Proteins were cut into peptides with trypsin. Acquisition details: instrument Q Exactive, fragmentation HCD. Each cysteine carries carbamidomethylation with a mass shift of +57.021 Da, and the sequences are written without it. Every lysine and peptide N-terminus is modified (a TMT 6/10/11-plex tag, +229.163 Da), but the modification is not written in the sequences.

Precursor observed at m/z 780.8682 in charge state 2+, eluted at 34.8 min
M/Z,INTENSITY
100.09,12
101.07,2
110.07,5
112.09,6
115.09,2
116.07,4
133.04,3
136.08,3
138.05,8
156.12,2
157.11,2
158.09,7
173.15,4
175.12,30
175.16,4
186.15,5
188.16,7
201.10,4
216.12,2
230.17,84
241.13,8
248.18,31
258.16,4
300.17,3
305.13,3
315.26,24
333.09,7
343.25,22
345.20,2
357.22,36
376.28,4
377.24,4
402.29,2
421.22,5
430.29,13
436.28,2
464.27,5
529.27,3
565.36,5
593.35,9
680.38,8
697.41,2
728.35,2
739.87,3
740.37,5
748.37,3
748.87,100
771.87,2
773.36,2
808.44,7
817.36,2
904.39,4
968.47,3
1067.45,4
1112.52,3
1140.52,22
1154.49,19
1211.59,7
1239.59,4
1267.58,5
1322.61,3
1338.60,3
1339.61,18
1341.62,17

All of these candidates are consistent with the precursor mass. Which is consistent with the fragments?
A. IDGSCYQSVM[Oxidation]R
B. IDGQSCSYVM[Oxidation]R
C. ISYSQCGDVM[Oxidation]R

ISYSQCGDVM[Oxidation]R, listed as C. Count the b and y ions that match: 5 for A, 5 for B and 10 for C.

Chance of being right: 99%
Fragment ions:
101.07 immonium Q
112.09 immonium R-NH3
133.04 immonium C(cam)
136.08 immonium Y
157.11 y1-H2O
158.09 y1-NH3
175.12 y1
230.17 intact tag
258.16 y2-CH4SO
305.13 y2-NH3
315.26 a1
333.09 int. CGD
343.25 b1
357.22 y3-CH4SO
402.29 a2
421.22 y3
430.29 b2
529.27 y5-CH4SO
565.36 a3
593.35 b3
680.38 b4
748.87 p-CH4SO 2+
771.87 p-H2O 2+
808.44 b5
817.36 y7-CH4SO
904.39 y8-CH4SO
968.47 b6
1067.45 y9-CH4SO
1112.52 a8
1140.52 b8
1154.49 y10-CH4SO
1211.59 a9
1239.59 b9